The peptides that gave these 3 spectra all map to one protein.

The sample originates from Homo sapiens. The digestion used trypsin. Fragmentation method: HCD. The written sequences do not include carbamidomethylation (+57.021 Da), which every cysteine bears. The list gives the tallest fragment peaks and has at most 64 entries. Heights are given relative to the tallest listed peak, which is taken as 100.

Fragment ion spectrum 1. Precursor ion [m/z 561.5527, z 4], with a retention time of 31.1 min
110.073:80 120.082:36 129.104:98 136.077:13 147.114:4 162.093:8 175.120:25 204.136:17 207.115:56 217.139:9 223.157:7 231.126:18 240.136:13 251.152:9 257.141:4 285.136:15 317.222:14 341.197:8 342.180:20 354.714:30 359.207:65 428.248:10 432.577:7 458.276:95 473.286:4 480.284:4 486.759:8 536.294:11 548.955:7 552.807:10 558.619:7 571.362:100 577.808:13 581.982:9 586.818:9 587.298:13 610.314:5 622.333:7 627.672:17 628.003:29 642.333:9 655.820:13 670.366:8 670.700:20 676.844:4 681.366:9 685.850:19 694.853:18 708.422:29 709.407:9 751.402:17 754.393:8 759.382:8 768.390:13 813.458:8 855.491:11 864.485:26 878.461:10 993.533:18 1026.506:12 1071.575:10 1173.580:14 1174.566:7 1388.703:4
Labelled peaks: 175.12 y1+, 359.21 y3+, 458.28 y4+, 571.36 y5+, 708.42 y6+, 354.71 y6++, 855.49 y7+, 428.25 y7++, 581.98 y16+++, 627.67 y17+++, 670.37 y18+++, 587.30 b5+, 486.76 b9++, 1071.58 b10+, 536.29 b10++, 586.82 b11++, 1388.70 b13+, 694.85 b13++, 768.39 b14++, 341.20 y3-H2O+, 342.18 y3-NH3+, 577.81 b11-H2O++, 685.85 b13-H2O++, 759.38 b14-H2O++, 207.12 a2+, 223.16 internal-HL-CO, 251.15 internal-HL, 257.14 internal-FH-CO, 285.14 internal-FH, 110.07 H immonium, 120.08 F immonium, 628.00 y17+++ 13C
Interpretation: SFKHSRSAAVTSEFHLVPSR
Est. probability: 0.99

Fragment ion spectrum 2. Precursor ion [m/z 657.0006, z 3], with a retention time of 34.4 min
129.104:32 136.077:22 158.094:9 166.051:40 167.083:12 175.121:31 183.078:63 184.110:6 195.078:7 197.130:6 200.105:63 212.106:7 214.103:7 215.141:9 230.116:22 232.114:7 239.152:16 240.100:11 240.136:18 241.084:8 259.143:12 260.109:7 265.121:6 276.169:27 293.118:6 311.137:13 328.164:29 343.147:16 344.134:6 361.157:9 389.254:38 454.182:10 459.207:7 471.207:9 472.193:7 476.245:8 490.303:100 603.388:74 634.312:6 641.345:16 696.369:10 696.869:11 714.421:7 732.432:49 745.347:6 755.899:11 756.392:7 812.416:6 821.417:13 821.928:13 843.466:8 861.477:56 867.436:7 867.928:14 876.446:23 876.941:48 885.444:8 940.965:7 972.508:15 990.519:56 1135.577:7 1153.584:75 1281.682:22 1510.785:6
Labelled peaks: 175.12 y1+, 276.17 y2+, 389.25 y3+, 490.30 y4+, 603.39 y5+, 732.43 y6+, 861.48 y7+, 990.52 y8+, 1153.58 y9+, 1281.68 y10+, 641.35 y10++, 1510.79 y12+, 755.90 y12++, 821.42 y13++, 885.44 y14++, 200.11 b2+, 328.16 b3+, 459.21 b4+, 158.09 y1-NH3+, 259.14 y2-NH3+, 714.42 y6-H2O+, 843.47 y7-H2O+, 972.51 y8-H2O+, 1135.58 y9-H2O+, 696.37 y11-H2O++, 812.42 y13-H2O++, 876.45 y14-H2O++, 876.94 y14-NH3++, 940.97 y15-NH3++, 183.08 b2-NH3+, 311.14 b3-NH3+, 197.13 internal-LT-H2O, 212.11 internal-TQ-H2O, 215.14 internal-LT, 230.12 internal-TQ, 232.11 internal-QM-CO, 260.11 internal-QM, 265.12 internal-YE-CO, 293.12 internal-YE, 343.15 internal-QMT-H2O, 361.16 internal-QMT, 136.08 Y immonium, 696.87 y11-H2O++ 13C
Interpretation: AQQMTQKYEEELTLTR
Est. probability: 0.99

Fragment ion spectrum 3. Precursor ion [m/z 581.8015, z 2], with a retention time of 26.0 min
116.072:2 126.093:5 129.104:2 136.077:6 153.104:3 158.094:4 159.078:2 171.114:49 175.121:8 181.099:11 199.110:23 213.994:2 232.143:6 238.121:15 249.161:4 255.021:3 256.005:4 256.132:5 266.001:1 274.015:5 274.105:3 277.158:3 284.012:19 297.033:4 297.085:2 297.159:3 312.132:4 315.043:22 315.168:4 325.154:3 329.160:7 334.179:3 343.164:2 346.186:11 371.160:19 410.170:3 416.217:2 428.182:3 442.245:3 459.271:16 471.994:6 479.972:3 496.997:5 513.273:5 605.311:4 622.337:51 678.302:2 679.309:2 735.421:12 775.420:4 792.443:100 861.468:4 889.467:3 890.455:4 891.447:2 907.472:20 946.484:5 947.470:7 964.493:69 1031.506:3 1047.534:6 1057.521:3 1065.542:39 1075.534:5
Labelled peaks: 175.12 y1+, 232.14 y2+, 346.19 y3+, 459.27 y4+, 622.34 y5+, 735.42 y6+, 792.44 y7+, 907.47 y8+, 964.49 y9+, 1065.54 y10+, 199.11 b2+, 256.13 b3+, 371.16 b4+, 428.18 b5+, 158.09 y1-NH3+, 329.16 y3-NH3+, 442.25 y4-NH3+, 605.31 y5-NH3+, 775.42 y7-NH3+, 947.47 y9-NH3+, 1047.53 y10-H2O+, 181.10 b2-H2O+, 238.12 b3-H2O+, 410.17 b5-H2O+, 171.11 a2+, 343.16 a4+, 159.08 internal-TG, 249.16 internal-IY-CO, 274.11 internal-TGN[+0.9840], 277.16 internal-IY, 334.18 internal-GIY, 136.08 Y immonium
Interpretation: PTGN[+0.9840]GIYINGR
Est. probability: 0.99

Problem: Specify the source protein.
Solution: Nectin-4 (NECTIN4, Q96NY8).

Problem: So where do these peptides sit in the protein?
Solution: SFKHSRSAAVTSEFHLVPSR (195-214), AQQMTQKYEEELTLTR (379-394), PTGNGIYINGR (496-506).

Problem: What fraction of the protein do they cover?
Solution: 9%, that is 47 of 510 residues.